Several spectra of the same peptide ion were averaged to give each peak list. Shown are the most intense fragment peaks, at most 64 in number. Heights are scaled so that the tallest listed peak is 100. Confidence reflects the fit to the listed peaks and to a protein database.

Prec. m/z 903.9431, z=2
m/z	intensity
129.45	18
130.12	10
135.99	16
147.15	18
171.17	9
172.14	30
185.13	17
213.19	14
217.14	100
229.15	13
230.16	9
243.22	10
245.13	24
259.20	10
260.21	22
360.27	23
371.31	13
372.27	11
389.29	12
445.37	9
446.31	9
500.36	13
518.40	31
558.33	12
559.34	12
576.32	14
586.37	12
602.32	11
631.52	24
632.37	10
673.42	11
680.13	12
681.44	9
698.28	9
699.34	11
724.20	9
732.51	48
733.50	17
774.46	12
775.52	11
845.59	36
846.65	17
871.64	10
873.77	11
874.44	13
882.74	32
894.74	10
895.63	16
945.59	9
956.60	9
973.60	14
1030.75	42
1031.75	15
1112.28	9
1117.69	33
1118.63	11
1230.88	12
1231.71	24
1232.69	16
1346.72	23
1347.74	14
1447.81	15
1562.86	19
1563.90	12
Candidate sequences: {"MLDTDNSGQITLEELK": "99%"}
Modified residues: none
Matched intensity: 65%
Backbone bonds with an ion: 14 of 15
Residues the ladder does not order: M1-L2
Fragment assignments:
130.12 y_1-NH3
147.15 y_1
217.14 a_2
243.22 y_2-NH3
245.13 b_2
260.21 y_2
360.27 b_3
371.31 y_3-H2O
389.29 y_3
500.36 y_4-H2O
518.40 y_4
558.33 b_5-H2O
576.32 b_5
631.52 y_5
632.37 y_5 13C
673.42 b_6-NH3
732.51 y_6
733.50 y_6 13C
845.59 y_7
846.65 y_7 13C
956.60 y_8-NH3
973.60 y_8
1030.75 y_9
1031.75 y_9 13C
1117.69 y_10
1118.63 y_10 13C
1231.71 y_11
1232.69 y_11 13C
1346.72 y_12
1347.74 y_12 13C
1447.81 y_13
1562.86 y_14
1563.90 y_14 13C

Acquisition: The sample material stems from Zea mays. Spectra were acquired by HCD fragmentation. Fragment masses are of low resolution, good to about 0.5 m/z.